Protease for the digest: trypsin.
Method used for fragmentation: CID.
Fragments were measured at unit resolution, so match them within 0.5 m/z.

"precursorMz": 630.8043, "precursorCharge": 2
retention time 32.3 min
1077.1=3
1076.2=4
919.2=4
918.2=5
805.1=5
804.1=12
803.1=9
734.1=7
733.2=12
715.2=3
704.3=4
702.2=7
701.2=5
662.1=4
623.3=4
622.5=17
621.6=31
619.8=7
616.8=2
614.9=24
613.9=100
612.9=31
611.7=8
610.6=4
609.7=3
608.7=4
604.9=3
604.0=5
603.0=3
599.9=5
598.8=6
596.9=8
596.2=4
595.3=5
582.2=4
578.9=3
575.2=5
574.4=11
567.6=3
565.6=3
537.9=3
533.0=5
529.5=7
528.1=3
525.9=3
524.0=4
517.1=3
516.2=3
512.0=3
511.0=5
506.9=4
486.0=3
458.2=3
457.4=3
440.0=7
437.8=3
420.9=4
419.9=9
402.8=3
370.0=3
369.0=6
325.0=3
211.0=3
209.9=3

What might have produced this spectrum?
PSSANAAELMNR (prob. 0.99)

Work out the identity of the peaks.
parent-H2O++ (621.6), y6 (733.2), y7 (804.1), y3 (419.9), y6 M+1 (734.1), b5-NH3 (440.0), y7 M+1 (805.1), y8 (918.2), b6-NH3 (511.0), y4 (533.0), y5 (662.1), y4-NH3 (516.2), b6 (528.1), b4-H2O (325.0), y6-H2O (715.2)

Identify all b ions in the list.
b6.

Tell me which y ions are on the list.
y3, y4, y5, y6, y7 and y8.

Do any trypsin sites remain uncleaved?
No, none.

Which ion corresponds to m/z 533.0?
m/z 533.0, ion y4, the last 4 residues (LMNR), charge 1+.